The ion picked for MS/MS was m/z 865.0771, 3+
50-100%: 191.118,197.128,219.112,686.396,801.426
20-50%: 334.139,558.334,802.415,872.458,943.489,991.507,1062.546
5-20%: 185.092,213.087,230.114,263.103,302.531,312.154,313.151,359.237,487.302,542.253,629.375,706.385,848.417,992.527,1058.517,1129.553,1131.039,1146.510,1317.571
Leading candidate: AFDPVYEGGRDWAADAADGAAQALR [0.99]
Formula: C113H165N33O38
Intensity explained: 73%
Bond coverage: 12 of 24
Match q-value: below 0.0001
Precursor neutral mass: 2592.209 Da
Order not fixed by the main ion series: A1-F2, P4-A13, A23-R25
Assignments: 686.396 -> y7, 191.118 -> a2, 801.426 -> y8, 197.128 -> int(PV), 219.112 -> b2, 872.458 -> y9, 943.489 -> y10, 558.334 -> y5, 334.139 -> b3, 1058.517 -> y11, 1129.553 -> y12, 213.087 -> int(DP), 185.092 -> int(DP-28), 359.237 -> y3, 629.375 -> y6, 263.103 -> int(FD), 312.154 -> int(DPV), 487.302 -> y4

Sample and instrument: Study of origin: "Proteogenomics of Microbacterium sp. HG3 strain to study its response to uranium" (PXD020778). Species of origin: Microbacterium sp. The sample: strain: HG3. Digest: trypsin. Instrument = Q Exactive HF.